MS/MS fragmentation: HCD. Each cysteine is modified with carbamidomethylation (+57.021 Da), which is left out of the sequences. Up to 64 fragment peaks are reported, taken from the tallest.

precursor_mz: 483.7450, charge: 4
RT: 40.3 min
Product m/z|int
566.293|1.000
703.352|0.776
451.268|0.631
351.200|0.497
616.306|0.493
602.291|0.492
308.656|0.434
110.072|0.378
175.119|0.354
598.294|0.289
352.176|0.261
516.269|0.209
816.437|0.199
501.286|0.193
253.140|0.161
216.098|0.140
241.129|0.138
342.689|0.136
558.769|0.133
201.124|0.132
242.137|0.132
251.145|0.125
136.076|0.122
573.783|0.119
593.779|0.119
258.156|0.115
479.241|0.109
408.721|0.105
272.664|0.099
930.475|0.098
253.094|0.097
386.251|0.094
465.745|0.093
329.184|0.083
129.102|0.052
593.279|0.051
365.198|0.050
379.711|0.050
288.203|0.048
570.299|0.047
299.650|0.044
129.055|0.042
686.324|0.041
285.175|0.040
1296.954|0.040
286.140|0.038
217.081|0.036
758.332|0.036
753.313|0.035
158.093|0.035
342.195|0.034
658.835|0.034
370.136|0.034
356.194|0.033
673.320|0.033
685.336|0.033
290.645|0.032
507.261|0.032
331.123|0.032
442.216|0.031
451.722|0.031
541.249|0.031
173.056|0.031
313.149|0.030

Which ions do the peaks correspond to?
110.072 is H immonium, 136.076 is Y immonium, 158.093 is y1-NH3, 173.056 is int. GD, 175.119 is y1, 216.098 is int. TN, 217.081 is int. DT, 241.129 is b2-NH3, 242.137 is b4-H2O++, 251.145 is b4++, 253.094 is int. HD, 258.156 is b2, 286.140 is int. DLG, 288.203 is y2, 299.650 is b5-H2O++, 308.656 is b5++, 329.184 is int. TNL, 331.123 is int. DTN, 352.176 is y5++, 356.194 is b6-H2O++, 365.198 is b6++, 386.251 is b3, 408.721 is y6++, 442.216 is b8-H2O++, 451.268 is y3, 465.745 is y7++, 479.241 is prec-H2O++++, 507.261 is y8-H2O++, 516.269 is y8++, 558.769 is b10++, 566.293 is y4, 573.783 is y9++, 593.279 is y10-H2O++, 593.779 is y10-NH3++, 598.294 is b5-H2O, 602.291 is y10++, 616.306 is b5, 658.835 is y11++, 685.336 is y5-H2O, 686.324 is y5-NH3, 703.352 is y5, 816.437 is y6, 930.475 is y7

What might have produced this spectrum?
  TRKDDLGDTNLHDYLR 0.99

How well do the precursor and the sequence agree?
theoretical_mz=483.7447; error=+0.6 ppm.

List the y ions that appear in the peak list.
y1, y2, y3, y4, y5, y6, y7, y8, y9, y10 and y11.